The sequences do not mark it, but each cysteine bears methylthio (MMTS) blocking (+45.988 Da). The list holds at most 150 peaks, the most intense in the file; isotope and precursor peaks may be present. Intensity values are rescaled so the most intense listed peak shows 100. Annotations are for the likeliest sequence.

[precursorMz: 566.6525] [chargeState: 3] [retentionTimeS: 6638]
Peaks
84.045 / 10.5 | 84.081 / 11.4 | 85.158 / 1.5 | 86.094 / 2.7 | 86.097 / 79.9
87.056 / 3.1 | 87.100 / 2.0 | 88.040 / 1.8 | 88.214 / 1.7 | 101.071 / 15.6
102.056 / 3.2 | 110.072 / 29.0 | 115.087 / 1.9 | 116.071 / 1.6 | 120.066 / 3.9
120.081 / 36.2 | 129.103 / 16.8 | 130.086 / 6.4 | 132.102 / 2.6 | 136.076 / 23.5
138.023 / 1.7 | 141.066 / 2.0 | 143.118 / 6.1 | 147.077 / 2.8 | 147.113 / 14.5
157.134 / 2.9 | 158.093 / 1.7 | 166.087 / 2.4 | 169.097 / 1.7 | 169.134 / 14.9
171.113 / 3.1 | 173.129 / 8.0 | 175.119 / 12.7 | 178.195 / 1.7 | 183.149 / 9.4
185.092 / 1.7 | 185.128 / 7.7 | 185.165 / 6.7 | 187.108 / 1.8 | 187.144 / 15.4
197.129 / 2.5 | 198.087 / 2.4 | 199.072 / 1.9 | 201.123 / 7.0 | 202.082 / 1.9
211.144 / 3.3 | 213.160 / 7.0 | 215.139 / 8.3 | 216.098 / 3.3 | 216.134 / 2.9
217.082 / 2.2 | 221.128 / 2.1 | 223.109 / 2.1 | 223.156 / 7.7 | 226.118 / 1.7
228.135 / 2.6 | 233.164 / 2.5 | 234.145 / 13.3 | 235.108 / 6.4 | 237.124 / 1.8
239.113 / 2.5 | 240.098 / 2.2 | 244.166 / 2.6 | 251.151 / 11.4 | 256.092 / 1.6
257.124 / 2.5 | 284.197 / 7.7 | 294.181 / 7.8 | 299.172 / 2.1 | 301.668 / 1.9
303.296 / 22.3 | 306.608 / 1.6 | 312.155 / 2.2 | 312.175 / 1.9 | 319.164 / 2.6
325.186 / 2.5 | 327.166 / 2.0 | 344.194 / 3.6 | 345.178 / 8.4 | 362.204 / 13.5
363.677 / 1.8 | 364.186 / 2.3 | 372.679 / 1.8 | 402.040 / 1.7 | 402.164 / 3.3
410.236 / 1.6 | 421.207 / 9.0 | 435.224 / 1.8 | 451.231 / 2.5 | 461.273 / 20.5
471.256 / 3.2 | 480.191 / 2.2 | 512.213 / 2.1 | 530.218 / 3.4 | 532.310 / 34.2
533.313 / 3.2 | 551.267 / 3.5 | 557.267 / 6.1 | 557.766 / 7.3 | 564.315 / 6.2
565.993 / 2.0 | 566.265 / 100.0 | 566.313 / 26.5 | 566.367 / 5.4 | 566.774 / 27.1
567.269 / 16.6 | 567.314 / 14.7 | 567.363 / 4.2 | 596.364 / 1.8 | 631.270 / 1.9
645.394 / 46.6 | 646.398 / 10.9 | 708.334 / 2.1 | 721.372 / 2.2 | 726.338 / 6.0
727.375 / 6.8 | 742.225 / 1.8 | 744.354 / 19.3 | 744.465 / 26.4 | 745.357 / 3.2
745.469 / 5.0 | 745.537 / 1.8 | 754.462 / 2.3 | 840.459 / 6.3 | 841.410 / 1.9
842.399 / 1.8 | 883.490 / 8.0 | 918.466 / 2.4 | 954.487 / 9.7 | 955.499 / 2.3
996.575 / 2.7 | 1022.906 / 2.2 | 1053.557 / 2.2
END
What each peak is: y1 147.113, y2 234.145, y3 362.204, y4 461.273, y5 532.310, y6 645.394, y7 744.465, b2 215.139, b4 471.256, b7 744.354, b8 841.410, b9 954.487, b10 1053.557, y1-H2O 129.103, y1-NH3 130.086, y2-H2O 216.134, y3-H2O 344.194, y3-NH3 345.178, b2-H2O 197.129, b3-H2O 325.186, b7-H2O 726.338, a2 187.144, int. AV-CO 143.118, int. LA-CO 157.134, int. AV 171.113, int. PL-CO 183.149, int. LA 185.128, int. LV-CO 185.165, int. QS-H2O 198.087, int. TD-H2O 199.072, int. PL 211.144, int. LV 213.160, int. QS 216.098, int. TD 217.082, int. VQ 228.135, int. QQ 257.124, int. VLA 284.197, int. AVQ 299.172, int. QGTD 402.164, imm. Q-NH3 84.045, imm. K-NH3 84.081, imm. L/I 86.097, imm. D 88.040, imm. Q 101.071, imm. L/I M+1 87.100, y5 M+1 533.313, y6 M+1 646.398, b7 M+1 745.357, y7 M+1 745.469, b9 M+1 955.499
Proposed sequence: ITQQGTDPLVLAVQSK (high)
PTMs: none
Molecular formula: C74H128N20O25
Matched intensity: 47%
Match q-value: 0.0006
Source protein: Actin filament-associated protein 1 (Afap1, Q80YS6)
Location: 218-233
Residues the ladder does not order: I1-T2, G5-D7
Likely co-fragmented peptide: HLEALYLFK (2+), giving b2 251.151, y2 294.181, b4 451.231, b5 564.315, b6 727.375, b7 840.459, y7 883.490, y8 996.575

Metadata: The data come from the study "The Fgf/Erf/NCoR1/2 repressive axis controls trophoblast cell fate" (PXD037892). The sample under study is from Mus musculus. Experimental condition: strain: TSGFP trophoblast stem cell line; material: trophoblast stem cells; genotype: Tbl1x-3xFlag overexpression; treatment: PD0325901; dose: 3 µM; extract: anti-FLAG co-immunoprecipitation of nuclear extract, on-bead digest; method: Q Exactive HF. The proteins had been digested by trypsin. MS2 fragmentation method: HCD.